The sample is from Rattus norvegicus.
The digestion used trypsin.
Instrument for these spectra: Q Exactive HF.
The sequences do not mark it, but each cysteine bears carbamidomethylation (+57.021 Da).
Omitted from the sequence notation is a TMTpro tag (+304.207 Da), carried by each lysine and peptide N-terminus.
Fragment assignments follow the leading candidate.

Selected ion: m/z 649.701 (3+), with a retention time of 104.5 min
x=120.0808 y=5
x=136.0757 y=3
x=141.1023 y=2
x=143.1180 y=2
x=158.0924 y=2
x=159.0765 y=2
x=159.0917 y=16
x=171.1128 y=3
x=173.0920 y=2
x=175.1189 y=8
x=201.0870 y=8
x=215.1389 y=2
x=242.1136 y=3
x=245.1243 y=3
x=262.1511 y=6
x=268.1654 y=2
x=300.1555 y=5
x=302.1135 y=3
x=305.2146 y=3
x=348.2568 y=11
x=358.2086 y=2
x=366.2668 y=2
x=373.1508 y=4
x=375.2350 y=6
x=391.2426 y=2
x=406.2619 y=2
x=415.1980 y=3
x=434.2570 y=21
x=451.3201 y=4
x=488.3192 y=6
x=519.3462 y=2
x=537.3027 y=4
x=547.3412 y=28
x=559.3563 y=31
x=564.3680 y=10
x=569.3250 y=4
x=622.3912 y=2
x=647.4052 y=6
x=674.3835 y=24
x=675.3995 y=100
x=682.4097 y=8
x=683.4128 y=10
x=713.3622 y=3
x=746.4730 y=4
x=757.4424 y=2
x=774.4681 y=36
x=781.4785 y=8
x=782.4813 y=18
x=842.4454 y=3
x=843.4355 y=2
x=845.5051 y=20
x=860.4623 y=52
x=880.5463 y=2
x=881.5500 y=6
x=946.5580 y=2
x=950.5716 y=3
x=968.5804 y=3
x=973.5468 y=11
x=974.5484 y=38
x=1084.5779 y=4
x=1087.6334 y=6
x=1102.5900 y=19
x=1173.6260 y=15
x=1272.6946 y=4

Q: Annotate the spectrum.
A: 143.1180 [internal VA-CO]; 158.0924 [y1-NH3]; 159.0917 [Imm-W]; 171.1128 [internal VA]; 173.0920 [internal AE-CO]; 175.1189 [y1]; 201.0870 [internal AE]; 245.1243 [y2-NH3]; 262.1511 [y2]; 300.1555 [internal VAE]; 302.1135 [internal WD]; 305.2146 [tag ion]; 358.2086 [y3-NH3]; 373.1508 [internal WDA]; 375.2350 [y3]; 406.2619 [a1]; 415.1980 [internal LWD]; 434.2570 [b1]; 488.3192 [y4]; 519.3462 [a2]; 547.3412 [b2]; 559.3563 [y5]; 647.4052 [a3]; 674.3835 [y6]; 675.3995 [b3]; 746.4730 [a4]; 757.4424 [b4-NH3]; 774.4681 [b4]; 842.4454 [y7-H2O]; 843.4355 [y7-NH3]; 845.5051 [b5]; 860.4623 [y7]; 946.5580 [a6]; 973.5468 [y8]; 974.5484 [b6]; 1084.5779 [y9-H2O]; 1087.6334 [b7]; 1102.5900 [y9]; 1173.6260 [y10]; 1272.6946 [y11]

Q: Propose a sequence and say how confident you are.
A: ELQVAELWDALLSR (0.99)